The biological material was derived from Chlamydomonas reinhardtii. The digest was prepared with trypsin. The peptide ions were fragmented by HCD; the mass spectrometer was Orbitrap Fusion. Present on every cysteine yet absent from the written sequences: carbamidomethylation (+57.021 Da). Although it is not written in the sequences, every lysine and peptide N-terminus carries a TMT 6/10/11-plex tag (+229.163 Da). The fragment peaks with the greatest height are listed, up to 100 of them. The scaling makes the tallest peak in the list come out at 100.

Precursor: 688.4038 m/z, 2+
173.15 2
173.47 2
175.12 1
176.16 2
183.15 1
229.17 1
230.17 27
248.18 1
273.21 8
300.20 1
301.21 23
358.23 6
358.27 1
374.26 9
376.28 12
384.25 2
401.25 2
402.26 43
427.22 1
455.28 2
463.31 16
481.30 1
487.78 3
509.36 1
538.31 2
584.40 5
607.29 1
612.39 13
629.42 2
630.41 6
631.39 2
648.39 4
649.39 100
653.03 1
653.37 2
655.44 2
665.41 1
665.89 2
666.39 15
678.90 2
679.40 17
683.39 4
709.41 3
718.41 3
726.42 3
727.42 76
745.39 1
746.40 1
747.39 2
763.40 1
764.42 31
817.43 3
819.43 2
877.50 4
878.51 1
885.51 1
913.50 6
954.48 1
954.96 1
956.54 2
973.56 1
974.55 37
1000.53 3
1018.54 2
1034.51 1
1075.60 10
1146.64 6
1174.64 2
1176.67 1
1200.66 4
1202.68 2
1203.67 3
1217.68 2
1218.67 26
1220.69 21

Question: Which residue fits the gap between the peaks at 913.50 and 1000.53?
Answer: The spacing of 87.03 matches serine (S), whose residue mass is 87.03.

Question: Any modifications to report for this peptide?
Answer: Yes, this peptide has deamidation on N5.

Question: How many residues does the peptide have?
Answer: Length: 8 residues.

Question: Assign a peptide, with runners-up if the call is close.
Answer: ATPLN[Deamidated]WSK, 0.99

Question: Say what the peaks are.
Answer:
230.17  cleaved tag
273.21  a1
301.21  b1
358.27  y1-H2O
374.26  a2
376.28  y1
384.25  b2-H2O
402.26  b2
427.22  internal TPLN[Deamidated]
463.31  y2
481.30  b3-H2O
487.78  y6²⁺
538.31  y7²⁺
584.40  a4
612.39  b4
649.39  y3
679.40  prec-H2O²⁺
709.41  b5-H2O
727.42  b5
747.39  y4-NH3
764.42  y4
877.50  y5
885.51  a6
913.50  b6
956.54  y6-H2O
974.55  y6
1000.53  b7
1075.60  y7